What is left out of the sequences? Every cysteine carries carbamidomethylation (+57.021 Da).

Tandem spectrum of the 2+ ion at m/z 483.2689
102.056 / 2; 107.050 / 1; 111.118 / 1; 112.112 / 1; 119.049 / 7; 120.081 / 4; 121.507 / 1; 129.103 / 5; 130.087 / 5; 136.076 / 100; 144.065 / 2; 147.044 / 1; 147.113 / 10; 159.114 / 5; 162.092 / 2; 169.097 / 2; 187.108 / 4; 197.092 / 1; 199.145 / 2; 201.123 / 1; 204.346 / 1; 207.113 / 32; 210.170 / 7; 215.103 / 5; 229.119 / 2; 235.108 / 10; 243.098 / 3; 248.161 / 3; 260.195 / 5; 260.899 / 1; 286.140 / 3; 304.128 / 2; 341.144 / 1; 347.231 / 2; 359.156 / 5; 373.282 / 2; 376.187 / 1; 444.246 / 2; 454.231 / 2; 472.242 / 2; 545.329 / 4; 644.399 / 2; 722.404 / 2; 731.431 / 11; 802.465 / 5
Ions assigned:
147.11 y1 +K
260.20 y2 +I
373.28 y3 +I
545.33 y5 +GD
644.40 y6 +V
731.43 y7 +S
802.47 y8 +A
235.11 b2 +YA
129.10 y1-H2O
130.09 y1-NH3
304.13 b3-H2O
207.11 a2
159.11 internal SV-CO
169.10 internal SV-H2O
187.11 internal SV
201.12 internal DI-CO
229.12 internal DI
286.14 internal GDI
359.16 internal SVGD
136.08 imm Y
Proposed sequence: YASVGDIIK (secure)
Mass error: +0.3 ppm
Bond coverage: 7 of 8
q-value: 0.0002
Protein match: Large ribosomal subunit protein uL14 (rplN, Q0K629)
Residues: 32-40
Organism: Cupriavidus necator
Precursor neutral mass: 964.523 Da
Order not fixed by the main ion series: G5-D6

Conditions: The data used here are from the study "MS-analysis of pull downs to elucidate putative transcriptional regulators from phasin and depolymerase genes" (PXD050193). Organism(s): Cupriavidus necator H16. Experimental condition: strain: Re2058/pCB113 (derived from H16); material: promoter pull-down eluate from crude protein extract; medium: mineral salts medium with canola oil and urea; treatment: promoter DNA pull-down. The protein sample was treated with trypsin for digestion. Mass spectrometer: Q Exactive HF. Fragment peaks have been charge-reduced to 1+ wherever their charge could be determined.